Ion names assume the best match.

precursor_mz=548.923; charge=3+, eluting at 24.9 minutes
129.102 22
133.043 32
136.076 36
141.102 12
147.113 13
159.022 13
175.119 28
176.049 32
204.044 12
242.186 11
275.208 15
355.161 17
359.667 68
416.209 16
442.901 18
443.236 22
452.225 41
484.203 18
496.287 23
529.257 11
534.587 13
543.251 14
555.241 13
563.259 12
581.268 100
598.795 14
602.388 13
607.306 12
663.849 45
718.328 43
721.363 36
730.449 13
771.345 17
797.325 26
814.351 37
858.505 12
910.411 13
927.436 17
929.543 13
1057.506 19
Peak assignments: 175.119 = y1 | 452.225 = y3 | 581.268 = y4 | 718.328 = y5 | 359.667 = y5++ | 416.209 = y6++ | 1057.506 = y8 | 529.257 = y8++ | 607.306 = y9++ | 663.849 = y10++ | 442.901 = y10+++ | 721.363 = y11++ | 204.044 = b1 | 814.351 = b6 | 927.436 = b7 | 563.259 = y4-H2O | 598.795 = y9-NH3++ | 797.325 = b6-NH3 | 910.411 = b7-NH3 | 176.049 = a1 | 543.251 = parent-NH3+++ | 496.287 = int IRPE | 133.043 = immonium C(cam) | 136.076 = immonium Y | 443.236 = y10+++ iso1
Rank 1: [Carbamyl]-C[Carbamidomethyl]DIRPEIHENYR
Confidence: 99%
Elemental formula: C68H105N23O23S | Calculated monoisotopic mass: 1643.7474 Da | Matched intensity: 77% | Bonds covered: 9 of 11 | From protein: V-type proton ATPase subunit G 1 (ATP6V1G1, O75348) | Location: 104-115 | Organism: Homo sapiens | Neutral mass: 1643.747 Da

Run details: Sample species: Homo sapiens. The sample: clinical group: histologically normal; time: adult; material: monocytes; extract: basic reversed-phase peptide fractionation; method: basic reversed-phase fractionation, LTQ Orbitrap Elite; fraction: 26. Acquired with HCD fragmentation.